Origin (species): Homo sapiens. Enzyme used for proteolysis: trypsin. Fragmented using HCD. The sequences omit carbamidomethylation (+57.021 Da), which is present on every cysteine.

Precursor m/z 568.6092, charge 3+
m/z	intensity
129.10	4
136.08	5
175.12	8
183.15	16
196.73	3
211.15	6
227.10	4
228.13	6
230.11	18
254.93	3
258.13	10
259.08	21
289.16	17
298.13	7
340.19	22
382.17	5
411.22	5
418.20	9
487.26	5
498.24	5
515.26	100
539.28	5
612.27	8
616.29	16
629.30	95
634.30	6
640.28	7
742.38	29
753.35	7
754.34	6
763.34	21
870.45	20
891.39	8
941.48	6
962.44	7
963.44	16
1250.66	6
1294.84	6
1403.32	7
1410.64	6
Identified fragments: y1 = 175.12; internal PI-CO = 183.15; internal PI = 211.15; internal PE = 227.10; internal IN = 228.13; y4^2 = 258.13; b2-H2O = 259.08; y2 = 289.16; internal PIE = 340.19; internal PIEA = 411.22; y3 = 418.20; internal FPIE = 487.26; y4-NH3 = 498.24; y4 = 515.26; internal PIEAGA = 539.28; y5-NH3 = 612.27; b5-H2O = 616.29; y5 = 629.30; b5 = 634.30; y6 = 742.38; b6 = 763.34; y8 = 870.45; b8 = 891.39; y9 = 941.48; b9 = 962.44
Sequences that fit:
1. EM[+15.9949]FPIEAGAINPENR - 0.99
Modified residues: oxidation on M2
Molecular formula: C73H114N20O25S
Monoisotopic mass: 1702.7985 Da
Precursor mass error: +4.3 ppm
Explained intensity: 82%
Observed mass: 1702.806 Da
Stretches of unproven order: E1-I5